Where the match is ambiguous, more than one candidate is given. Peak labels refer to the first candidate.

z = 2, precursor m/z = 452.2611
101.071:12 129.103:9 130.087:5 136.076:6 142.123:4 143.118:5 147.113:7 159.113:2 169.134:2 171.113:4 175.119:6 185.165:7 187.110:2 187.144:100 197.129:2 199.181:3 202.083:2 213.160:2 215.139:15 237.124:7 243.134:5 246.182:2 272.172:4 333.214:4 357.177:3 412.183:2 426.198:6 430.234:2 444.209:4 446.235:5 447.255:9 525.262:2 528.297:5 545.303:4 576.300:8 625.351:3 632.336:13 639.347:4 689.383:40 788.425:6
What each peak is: 129.103 -> y1-H2O, 130.087 -> y1-NH3, 147.113 -> y1, 187.144 -> a2, 197.129 -> b2-H2O, 202.083 -> internal NS, 215.139 -> b2, 243.134 -> internal LE, 246.182 -> y2, 333.214 -> y3, 357.177 -> internal LEN, 430.234 -> y4-NH3, 444.209 -> internal LENS, 447.255 -> y4, 576.300 -> y5, 689.383 -> y6
Shortlist: {"TILENSVK": 0.99}
PTMs: none; Elemental formula: C39H70N10O14; Theoretical neutral mass: 902.5073 Da; Explained intensity: 66%; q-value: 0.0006; Order taken from the database: T1-I2

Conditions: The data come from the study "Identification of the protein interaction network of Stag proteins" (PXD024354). Sample species: Homo sapiens. Experimental condition: strain: HCT116 RAD21-mAID-mClover OsTIR1; material: chromatin-bound protein immunoprecipitate. The proteins were cleaved with trypsin. The mass spectrometer used for acquisition was Q Exactive. Processing: isotope clusters collapsed and converted to charge 1; other peaks left as measured.